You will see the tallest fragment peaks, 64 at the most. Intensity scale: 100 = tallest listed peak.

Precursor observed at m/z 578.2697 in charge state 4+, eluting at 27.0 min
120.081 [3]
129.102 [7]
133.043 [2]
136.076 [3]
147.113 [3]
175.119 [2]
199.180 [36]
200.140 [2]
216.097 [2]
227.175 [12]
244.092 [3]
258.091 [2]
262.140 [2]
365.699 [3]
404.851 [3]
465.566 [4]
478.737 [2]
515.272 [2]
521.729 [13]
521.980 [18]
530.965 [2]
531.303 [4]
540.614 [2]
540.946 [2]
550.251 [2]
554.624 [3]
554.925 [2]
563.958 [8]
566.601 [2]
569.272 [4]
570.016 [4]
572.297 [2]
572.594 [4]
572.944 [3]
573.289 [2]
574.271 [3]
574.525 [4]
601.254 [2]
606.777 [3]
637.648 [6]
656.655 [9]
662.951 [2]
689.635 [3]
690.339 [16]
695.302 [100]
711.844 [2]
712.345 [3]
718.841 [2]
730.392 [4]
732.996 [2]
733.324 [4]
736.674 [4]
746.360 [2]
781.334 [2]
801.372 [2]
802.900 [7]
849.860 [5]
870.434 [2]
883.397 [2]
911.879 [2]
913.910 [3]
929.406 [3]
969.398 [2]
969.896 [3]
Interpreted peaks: y1 = 147.113 | y2 = 262.140 | y7 = 883.397 | y12^2+ = 781.334 | y13^2+ = 849.860 | y14^2+ = 913.910 | y15^3+ = 662.951 | y16^3+ = 695.302 | y16^4+ = 521.729 | y17^3+ = 732.996 | b2 = 227.175 | y1-18 = 129.102 | a2 = 199.180 | internal-PC(+57.02) = 258.091 | Imm-F = 120.081 | Imm-C(cam) = 133.043 | Imm-Y = 136.076 | y16^4+ isotope = 521.980 | y17^3+ isotope = 733.324
Call: IIPC(+57.02)KHAFC(+57.02)YHC(+57.02)ANLYDK [99%]
Mods: carbamidomethylation on C4, carbamidomethylation on C9 and carbamidomethylation on C12
Precursor error: -2.0 ppm
Explained intensity: 60%
Cleavages seen: 9 of 17

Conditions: Conditions of this sample: run type: standard. Fragmentation: HCD. Origin: chemical peptide synthesis.